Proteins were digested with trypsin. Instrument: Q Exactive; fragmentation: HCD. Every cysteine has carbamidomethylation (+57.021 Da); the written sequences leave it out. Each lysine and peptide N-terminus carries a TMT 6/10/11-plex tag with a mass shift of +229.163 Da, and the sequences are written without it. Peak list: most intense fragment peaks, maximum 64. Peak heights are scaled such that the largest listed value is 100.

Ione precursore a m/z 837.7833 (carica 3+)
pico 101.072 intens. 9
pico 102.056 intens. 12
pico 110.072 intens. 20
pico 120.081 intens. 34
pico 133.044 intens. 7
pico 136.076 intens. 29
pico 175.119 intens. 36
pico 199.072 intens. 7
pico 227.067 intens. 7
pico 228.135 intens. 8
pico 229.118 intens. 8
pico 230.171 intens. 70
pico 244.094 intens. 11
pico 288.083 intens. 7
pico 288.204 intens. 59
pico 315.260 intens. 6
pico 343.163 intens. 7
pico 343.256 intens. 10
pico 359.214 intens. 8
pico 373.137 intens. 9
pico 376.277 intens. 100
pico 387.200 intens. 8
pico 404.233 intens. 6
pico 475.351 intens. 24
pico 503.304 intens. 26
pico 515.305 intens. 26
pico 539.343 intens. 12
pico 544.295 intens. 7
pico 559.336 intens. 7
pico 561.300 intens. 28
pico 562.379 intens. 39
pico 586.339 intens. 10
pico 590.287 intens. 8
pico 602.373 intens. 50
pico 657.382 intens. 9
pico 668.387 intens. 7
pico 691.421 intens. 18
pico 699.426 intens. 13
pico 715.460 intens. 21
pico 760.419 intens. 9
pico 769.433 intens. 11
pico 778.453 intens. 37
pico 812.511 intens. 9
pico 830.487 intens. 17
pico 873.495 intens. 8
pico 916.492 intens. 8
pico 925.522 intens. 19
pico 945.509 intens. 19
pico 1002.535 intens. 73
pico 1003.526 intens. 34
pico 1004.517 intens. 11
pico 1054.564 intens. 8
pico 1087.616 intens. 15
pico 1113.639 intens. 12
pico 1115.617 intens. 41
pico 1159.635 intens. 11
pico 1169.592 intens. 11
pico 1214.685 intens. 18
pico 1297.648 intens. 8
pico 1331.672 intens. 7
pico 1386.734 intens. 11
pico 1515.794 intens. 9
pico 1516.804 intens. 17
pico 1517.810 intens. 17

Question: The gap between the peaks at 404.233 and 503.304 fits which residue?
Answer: The interval measures 99.071 and matches valine (V), residue mass 99.068.

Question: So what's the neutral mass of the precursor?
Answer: Taking the proton mass 1.00728 off the m/z and then multiplying by 3 gives 2510.328 Da.

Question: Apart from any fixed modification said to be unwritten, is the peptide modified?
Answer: No modifications to list.

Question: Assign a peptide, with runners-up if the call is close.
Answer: SSVVLDDGLVQDEFSESVK
How sure: very strong, 99%
Not ruled out: n/a

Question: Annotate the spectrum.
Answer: [(376.277, "y1+"), (562.379, "y3+"), (691.421, "y4+"), (778.453, "y5+"), (925.522, "y6+"), (1054.564, "y7+"), (1169.592, "y8+"), (1297.648, "y9+"), (404.233, "b2+"), (503.304, "b3+"), (602.373, "b4+"), (715.460, "b5+"), (830.487, "b6+"), (945.509, "b7+"), (1002.535, "b8+"), (1115.617, "b9+"), (1214.685, "b10+"), (1087.616, "a9+"), (228.135, "int VQ"), (229.118, "int LD"), (244.094, "int QD"), (288.083, "int DDG"), (343.163, "int VQD"), (373.137, "int QDE"), (101.072, "immonium Q"), (102.056, "immonium E"), (120.081, "immonium F"), (230.171, "cleaved tag")]

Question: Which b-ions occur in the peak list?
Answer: b2, b3, b4, b5, b6, b7, b8, b9 and b10.

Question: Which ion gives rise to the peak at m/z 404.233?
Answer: m/z 404.233 represents b2+, namely the first 2 residues (SS), charge 1+.